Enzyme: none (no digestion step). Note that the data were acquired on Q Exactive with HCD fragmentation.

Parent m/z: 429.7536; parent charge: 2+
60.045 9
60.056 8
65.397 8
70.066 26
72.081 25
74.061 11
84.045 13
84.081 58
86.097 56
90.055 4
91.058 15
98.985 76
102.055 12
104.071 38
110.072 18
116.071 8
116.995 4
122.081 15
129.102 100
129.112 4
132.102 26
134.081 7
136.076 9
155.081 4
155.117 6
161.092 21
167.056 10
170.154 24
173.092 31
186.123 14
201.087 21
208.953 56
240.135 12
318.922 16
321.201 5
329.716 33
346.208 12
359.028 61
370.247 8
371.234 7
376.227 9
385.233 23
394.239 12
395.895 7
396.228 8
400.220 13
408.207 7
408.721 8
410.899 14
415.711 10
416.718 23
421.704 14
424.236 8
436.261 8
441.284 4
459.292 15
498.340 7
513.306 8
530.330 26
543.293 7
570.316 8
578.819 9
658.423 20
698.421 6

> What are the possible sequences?
AEKALGKAA (fairly confident, 90%)

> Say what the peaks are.
mz,ion
84.045,imm E-H2O
84.081,imm K-NH3
86.097,imm L/I
90.055,y1
102.055,imm E
161.092,y2
173.092,a2
201.087,b2
321.201,y7-NH3++
329.716,y7++
346.208,y4
370.247,KALG internal
376.227,b8-H2O++
385.233,b8++
394.239,y8++
400.220,b4
459.292,y5
513.306,b5
530.330,y6
570.316,b6
658.423,y7
698.421,b7

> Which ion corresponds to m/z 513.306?
The ion b5 gives the peak at m/z 513.306; it corresponds to the first 5 residues (AEKAL), charge 1+.

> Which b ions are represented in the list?
b2, b4, b5, b6, b7 and b8.

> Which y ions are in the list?
y1, y2, y4, y5, y6, y7 and y8.